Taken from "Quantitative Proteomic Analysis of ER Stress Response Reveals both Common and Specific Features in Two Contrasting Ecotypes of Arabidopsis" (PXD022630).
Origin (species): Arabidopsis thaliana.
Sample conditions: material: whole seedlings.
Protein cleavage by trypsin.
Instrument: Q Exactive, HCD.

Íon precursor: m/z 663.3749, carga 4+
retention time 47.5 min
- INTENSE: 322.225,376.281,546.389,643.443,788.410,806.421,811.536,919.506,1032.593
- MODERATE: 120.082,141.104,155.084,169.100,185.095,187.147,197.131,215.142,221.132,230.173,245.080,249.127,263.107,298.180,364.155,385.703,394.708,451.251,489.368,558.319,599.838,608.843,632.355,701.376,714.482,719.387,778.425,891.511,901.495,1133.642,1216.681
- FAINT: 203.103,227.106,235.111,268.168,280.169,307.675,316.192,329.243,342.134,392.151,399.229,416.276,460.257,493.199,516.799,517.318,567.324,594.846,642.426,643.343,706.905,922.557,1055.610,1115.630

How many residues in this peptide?
Peptide length = 21 residues.

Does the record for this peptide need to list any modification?
Yes. On the peptide: a TMT 6/10/11-plex tag on the N-terminus and a TMT 6/10/11-plex tag on K21.

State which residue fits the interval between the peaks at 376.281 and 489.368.
The interval measures 113.087 and matches leucine or isoleucine (L/I), residue mass 113.084.

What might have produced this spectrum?
(+229.16)-VSTDSSLLTTLTFDEPAPGLK(+229.16)
Match probability: 99%
Other contenders: -

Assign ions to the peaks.
ion	m/z
y1	376.281
y2	489.368
y3	546.389
y4	643.443
y4(2+)	322.225
y5	714.482
y6	811.536
y8	1055.610
b1	329.243
b2	416.276
b4	632.355
b5	719.387
b6	806.421
b7	919.506
b8	1032.593
b9	1133.642
b5-H2O	701.376
b6-H2O	788.410
b7-H2O	901.495
b9-H2O	1115.630
b10-H2O	1216.681
a6	778.425
a7	891.511
int. PA-CO	141.104
int. PG	155.084
int. PA	169.100
int. TT-H2O	185.095
int. LT-CO	187.147
int. LT-H2O	197.131
int. TT	203.103
int. LT	215.142
int. TF-CO	221.132
int. EP	227.106
int. FD-CO	235.111
int. DE	245.080
int. TF	249.127
int. FD	263.107
int. PGL	268.168
int. LTT-H2O	298.180
int. LTT	316.192
int. DEP	342.134
int. TFD	364.155
int. FDE	392.151
int. TFDE	493.199
Imm-F	120.082
cleaved tag	230.173

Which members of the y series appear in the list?
y1, y2, y3, y4, y5, y6 and y8.

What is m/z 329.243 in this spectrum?
m/z 329.243 corresponds to b1, i.e. the first residue (V), charge 1+.

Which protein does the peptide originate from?
Mitochondrial outer membrane protein porin 3 (VDAC3, Q9SMX3), residues 71 to 91 (shared; other genes: 3).

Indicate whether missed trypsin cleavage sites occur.
Missed cleavages: none.